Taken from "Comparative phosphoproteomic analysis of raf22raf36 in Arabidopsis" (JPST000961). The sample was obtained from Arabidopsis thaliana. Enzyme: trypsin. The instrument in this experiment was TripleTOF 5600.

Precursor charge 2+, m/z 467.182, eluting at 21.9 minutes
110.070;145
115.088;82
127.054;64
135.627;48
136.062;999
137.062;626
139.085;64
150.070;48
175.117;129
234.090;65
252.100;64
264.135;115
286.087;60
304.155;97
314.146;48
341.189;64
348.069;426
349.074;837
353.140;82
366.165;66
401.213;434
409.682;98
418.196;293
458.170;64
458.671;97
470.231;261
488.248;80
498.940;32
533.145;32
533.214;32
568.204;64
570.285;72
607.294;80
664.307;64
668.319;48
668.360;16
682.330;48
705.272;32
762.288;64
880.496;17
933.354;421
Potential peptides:
1) GNGHS[Phospho]PER	0.99
Chemical formula: C33H53N14O16P
Calculated mass: 932.3502 Da
Matched intensity: 36%
Bonds covered: 5 of 7
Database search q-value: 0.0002
Observed mass: 932.349 Da
Assigned peaks:
Imm-H 110.070
y(1)+ 175.117
y(5)-H3PO4++ 304.155
y(5)++ 353.140
y(3)+ 401.213
p-H3PO4++ 418.196
p-H2O++ 458.170
p-NH3++ 458.671
y(4)-H3PO4+ 470.231
b(5)+ 533.145
y(4)+ 568.204
y(5)-H3PO4+ 607.294
y(6)-H3PO4+ 664.307
y(5)+ 705.272
y(6)+ 762.288
p+ 933.354